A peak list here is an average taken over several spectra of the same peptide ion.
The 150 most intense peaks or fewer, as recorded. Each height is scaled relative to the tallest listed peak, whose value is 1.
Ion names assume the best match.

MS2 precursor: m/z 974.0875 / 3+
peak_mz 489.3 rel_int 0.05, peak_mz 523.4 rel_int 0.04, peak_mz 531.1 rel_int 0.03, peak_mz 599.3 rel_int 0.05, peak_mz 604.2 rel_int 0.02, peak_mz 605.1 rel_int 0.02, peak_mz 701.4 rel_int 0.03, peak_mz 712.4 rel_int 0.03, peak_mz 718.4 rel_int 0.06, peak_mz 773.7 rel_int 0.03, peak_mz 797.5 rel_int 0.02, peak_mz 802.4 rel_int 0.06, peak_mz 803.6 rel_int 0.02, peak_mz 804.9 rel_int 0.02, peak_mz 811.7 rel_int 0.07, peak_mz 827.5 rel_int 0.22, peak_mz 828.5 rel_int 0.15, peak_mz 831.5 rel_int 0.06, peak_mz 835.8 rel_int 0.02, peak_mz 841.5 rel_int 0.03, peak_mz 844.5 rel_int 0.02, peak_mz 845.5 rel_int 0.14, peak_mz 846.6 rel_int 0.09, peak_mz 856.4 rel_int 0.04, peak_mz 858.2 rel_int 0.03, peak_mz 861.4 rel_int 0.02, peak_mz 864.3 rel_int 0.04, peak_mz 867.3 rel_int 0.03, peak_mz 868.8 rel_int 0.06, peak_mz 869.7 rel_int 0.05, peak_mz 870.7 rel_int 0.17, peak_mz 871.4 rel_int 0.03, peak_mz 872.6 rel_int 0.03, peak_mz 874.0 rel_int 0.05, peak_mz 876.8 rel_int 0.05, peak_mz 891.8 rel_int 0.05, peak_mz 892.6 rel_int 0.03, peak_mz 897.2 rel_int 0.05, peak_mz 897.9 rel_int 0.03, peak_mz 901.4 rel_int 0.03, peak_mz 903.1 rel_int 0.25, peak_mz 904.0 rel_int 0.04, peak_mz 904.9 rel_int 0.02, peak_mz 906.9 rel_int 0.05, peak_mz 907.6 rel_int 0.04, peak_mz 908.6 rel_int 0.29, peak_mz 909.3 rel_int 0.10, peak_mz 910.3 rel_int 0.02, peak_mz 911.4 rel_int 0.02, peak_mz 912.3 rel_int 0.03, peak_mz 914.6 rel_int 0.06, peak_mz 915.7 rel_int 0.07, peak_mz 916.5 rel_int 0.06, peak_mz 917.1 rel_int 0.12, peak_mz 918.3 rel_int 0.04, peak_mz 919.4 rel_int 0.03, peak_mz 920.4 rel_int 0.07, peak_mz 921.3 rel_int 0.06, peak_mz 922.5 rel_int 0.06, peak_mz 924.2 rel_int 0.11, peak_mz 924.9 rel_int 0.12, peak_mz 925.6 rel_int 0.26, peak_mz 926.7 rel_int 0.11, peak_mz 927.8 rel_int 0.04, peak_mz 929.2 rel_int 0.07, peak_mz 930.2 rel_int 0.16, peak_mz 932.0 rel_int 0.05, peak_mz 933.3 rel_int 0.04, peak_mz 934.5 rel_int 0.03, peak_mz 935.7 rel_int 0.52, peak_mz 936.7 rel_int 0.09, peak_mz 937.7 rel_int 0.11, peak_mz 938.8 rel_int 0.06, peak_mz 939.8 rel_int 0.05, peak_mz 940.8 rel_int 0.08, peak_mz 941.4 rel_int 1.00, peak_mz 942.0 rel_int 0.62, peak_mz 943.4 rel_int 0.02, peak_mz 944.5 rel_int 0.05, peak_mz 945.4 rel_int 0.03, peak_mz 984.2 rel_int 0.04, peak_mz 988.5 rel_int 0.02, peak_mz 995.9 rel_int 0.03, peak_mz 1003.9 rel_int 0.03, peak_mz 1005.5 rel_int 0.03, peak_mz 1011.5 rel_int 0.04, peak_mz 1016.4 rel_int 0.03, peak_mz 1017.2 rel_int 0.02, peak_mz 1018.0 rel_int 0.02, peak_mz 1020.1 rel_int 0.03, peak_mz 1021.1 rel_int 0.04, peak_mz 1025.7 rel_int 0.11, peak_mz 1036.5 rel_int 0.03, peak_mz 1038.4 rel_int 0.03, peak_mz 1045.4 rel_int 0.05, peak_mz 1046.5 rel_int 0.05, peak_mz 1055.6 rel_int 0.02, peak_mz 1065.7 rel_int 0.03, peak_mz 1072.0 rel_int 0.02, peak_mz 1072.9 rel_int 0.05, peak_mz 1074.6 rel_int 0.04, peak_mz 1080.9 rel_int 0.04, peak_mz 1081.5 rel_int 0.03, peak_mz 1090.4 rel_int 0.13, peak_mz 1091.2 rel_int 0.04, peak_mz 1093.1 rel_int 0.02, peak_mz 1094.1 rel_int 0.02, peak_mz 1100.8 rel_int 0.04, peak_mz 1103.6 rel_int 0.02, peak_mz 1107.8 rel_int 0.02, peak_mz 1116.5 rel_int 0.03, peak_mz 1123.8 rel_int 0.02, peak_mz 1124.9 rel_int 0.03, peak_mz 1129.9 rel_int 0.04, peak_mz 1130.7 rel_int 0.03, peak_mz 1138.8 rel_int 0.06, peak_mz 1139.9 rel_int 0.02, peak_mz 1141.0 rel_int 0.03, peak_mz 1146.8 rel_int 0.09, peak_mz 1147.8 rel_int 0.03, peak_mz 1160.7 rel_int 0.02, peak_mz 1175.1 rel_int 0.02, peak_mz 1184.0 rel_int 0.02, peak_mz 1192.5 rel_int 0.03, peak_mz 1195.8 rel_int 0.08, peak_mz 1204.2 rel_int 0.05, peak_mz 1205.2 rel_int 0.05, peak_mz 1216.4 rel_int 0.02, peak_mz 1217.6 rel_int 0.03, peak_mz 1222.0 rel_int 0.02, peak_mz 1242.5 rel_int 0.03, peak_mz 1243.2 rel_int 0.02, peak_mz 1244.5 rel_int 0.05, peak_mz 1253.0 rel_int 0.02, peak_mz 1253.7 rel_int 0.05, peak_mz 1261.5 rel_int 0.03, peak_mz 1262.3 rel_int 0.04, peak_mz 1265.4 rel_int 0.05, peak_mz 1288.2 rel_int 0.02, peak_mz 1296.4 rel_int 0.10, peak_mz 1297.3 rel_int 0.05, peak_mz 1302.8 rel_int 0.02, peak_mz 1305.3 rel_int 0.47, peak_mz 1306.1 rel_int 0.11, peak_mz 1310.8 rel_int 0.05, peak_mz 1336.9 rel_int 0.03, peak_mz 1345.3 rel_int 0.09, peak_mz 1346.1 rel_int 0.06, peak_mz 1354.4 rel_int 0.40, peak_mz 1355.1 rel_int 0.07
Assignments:
- precursor-H3PO4^3, 941.4
- y23-H3PO4^2, 1305.3
- y23^2, 1354.4
- y23^3, 903.1
- y18-H3PO4^2, 1025.7
- b23-H3PO4^2, 1296.4
- y20-H3PO4^2, 1146.8
- b23^2 or y23-H2O^2, 1345.3
- y20^2, 1195.8
- y6, 718.4
- y7, 831.5
- y8, 944.5
- y4, 489.3
- y8 M+1, 945.4
- b5, 531.1
Leading candidate: NVSDDIET(+79.97)DDDNNKGYTIINDEKGR [strong, 90%]; or NVSDDIETDDDNNKGYT(+79.97)IINDEKGR [very weak, 10%]
PTMs: phosphorylation on T8
Share of listed intensity explained: 27%
Residues the ladder does not order: N1-V2, S3-D5, I6-T17, N20-D21, E22-R25

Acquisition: Organism of origin: Plasmodium falciparum. The technique used to fragment the peptides was CID. Fragments were measured at unit resolution, so match them within 0.5 m/z.